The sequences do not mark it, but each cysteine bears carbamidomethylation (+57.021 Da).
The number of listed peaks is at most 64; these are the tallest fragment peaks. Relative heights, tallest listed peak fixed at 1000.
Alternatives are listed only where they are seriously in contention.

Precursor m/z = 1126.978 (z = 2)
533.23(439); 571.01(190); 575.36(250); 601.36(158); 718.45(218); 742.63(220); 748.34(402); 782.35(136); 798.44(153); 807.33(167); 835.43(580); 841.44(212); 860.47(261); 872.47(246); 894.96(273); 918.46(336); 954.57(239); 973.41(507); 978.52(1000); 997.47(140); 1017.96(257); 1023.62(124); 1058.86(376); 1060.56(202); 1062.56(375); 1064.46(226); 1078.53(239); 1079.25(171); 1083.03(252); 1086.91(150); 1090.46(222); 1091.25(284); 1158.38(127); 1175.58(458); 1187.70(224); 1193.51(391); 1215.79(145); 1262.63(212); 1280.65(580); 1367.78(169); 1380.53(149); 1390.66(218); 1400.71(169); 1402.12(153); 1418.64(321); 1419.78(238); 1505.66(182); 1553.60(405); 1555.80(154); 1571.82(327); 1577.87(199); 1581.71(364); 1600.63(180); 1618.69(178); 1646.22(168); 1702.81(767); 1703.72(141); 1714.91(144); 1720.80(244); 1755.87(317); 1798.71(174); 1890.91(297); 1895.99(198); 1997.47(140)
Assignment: DEEVVQCLSDGWSSQPTCR - very strong, 99%
Modified residues: only the fixed ones | Monoisotopic mass: 2251.9474 Da | Bonds covered: 9 of 18 | From protein: Coagulation factor XIII B chain (F13B, P05160) | Location: 129-147
Annotation:
  533.23 y4
  748.34 y6
  835.43 y7
  841.44 y14^2
  860.47 b7
  973.41 b8
  1078.53 y9
  1158.38 b10-NH3
  1175.58 b10
  1193.51 y10
  1262.63 y11-H2O
  1280.65 y11
  1390.66 a12
  1400.71 b12-H2O
  1418.64 b12
  1419.78 b12+i
  1505.66 b13
  1553.60 y13
  1702.81 b15-H2O
  1720.80 b15

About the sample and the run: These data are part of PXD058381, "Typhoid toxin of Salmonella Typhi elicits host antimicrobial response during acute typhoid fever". The sample was prepared from Homo sapiens. Recorded for this sample: material: blood plasma, immunodepleted of 14 abundant proteins. The proteins underwent trypsin digestion. The fragmentation method was CID, and the measurements were made on LTQ Orbitrap Elite. Fragment tolerance: 0.5 m/z.